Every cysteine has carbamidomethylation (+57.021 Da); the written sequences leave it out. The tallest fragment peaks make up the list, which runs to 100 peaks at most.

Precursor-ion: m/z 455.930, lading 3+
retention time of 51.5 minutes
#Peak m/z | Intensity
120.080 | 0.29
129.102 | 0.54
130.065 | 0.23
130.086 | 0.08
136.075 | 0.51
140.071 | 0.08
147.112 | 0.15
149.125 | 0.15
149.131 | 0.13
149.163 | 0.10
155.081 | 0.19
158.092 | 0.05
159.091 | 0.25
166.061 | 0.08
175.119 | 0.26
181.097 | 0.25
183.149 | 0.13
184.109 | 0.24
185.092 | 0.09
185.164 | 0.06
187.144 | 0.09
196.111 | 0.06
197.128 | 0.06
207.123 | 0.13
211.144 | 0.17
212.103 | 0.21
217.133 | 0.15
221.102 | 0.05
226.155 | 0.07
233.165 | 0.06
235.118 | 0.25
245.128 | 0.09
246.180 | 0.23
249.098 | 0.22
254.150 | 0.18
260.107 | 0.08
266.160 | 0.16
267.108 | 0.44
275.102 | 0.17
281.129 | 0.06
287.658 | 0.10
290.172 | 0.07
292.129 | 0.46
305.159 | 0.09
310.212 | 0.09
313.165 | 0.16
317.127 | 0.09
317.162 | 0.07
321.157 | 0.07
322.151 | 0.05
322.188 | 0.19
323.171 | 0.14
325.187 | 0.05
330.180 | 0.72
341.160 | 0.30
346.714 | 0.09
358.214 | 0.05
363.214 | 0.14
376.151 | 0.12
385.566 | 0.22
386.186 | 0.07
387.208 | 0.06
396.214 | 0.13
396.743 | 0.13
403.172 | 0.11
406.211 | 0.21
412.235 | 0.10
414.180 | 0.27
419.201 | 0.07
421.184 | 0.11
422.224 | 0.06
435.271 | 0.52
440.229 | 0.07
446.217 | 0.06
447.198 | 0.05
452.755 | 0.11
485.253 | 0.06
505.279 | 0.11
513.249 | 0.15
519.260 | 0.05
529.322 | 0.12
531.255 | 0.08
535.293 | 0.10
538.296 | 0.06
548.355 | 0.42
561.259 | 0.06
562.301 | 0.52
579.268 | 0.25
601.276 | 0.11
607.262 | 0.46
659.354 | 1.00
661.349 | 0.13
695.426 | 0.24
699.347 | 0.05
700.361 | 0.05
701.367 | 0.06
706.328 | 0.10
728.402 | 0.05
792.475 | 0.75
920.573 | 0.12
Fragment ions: 175.12 (y1 +R), 322.19 (y2 +F), 435.27 (y3 +L), 548.36 (y4 +L), 695.43 (y5 +F), 792.48 (y6 +P), 396.74 (y6^2), 920.57 (y7 +K), 529.32 (y8^2 +H), 385.57 (y9^3 +P), 212.10 (b2 +QT[-18.0106]), 446.22 (b4 +PH), 287.66 (b5^2 +K), 158.09 (y1-17), 305.16 (y2-17), 292.13 (b3-17), 184.11 (a2), 358.21 (PFL internal), 363.21 (PHK internal), 120.08 (immonium F)
Leading candidate: QT[-18.0106]PHKPFLLFR
How sure: 85%
Mods: dehydration on T2
Formula: C67H100N18O13
Calculated monoisotopic mass: 1364.7717 Da
Cleavages seen: 9 of 10
From protein: Long-chain fatty acid transport protein 2 (SLC27A2, O14975)
Organism: Homo sapiens

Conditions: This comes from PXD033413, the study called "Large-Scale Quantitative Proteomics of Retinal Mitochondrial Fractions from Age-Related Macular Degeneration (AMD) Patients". The sample originates from Homo sapiens. The digest was prepared with trypsin. MS/MS acquired on Orbitrap Fusion Lumos.